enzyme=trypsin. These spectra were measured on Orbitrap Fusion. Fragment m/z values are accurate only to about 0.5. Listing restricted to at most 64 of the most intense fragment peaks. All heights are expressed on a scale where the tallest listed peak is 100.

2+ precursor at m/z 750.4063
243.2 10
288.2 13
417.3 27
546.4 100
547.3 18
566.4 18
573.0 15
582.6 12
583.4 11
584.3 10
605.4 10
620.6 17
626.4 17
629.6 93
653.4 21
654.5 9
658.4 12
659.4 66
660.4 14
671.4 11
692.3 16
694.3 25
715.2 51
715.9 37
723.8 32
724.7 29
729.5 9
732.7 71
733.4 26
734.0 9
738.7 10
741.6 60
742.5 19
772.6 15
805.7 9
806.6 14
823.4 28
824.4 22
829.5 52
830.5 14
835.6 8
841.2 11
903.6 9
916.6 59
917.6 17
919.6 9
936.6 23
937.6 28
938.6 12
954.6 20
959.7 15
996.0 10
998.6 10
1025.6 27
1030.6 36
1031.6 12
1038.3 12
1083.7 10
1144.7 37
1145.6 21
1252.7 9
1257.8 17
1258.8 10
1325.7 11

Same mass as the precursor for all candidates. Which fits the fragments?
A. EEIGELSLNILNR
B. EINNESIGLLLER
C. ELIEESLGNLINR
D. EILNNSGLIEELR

Option D, EILNNSGLIEELR.

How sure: 99%
Explained peaks: 243.2 (b(2)), 288.2 (y(2)), 417.3 (y(3)), 546.4 (y(4)), 547.3 (y(4) M+1), 566.4 (b(5)-18), 573.0 (y(10)^2), 584.3 (b(5)), 629.6 (y(11)^2), 653.4 (b(6)-18), 654.5 (b(6)-18 M+1), 659.4 (y(5)), 660.4 (y(5) M+1), 671.4 (b(6)), 741.6 (p-18^2), 772.6 (y(6)), 829.5 (y(7)), 830.5 (y(7) M+1), 916.6 (y(8)), 917.6 (y(8) M+1), 936.6 (b(9)-18), 937.6 (b(9)-17), 938.6 (b(9)-17 M+1), 954.6 (b(9)), 1030.6 (y(9)), 1031.6 (y(9) M+1), 1083.7 (b(10)), 1144.7 (y(10)), 1145.6 (y(10) M+1), 1257.8 (y(11)), 1258.8 (y(11) M+1), 1325.7 (b(12))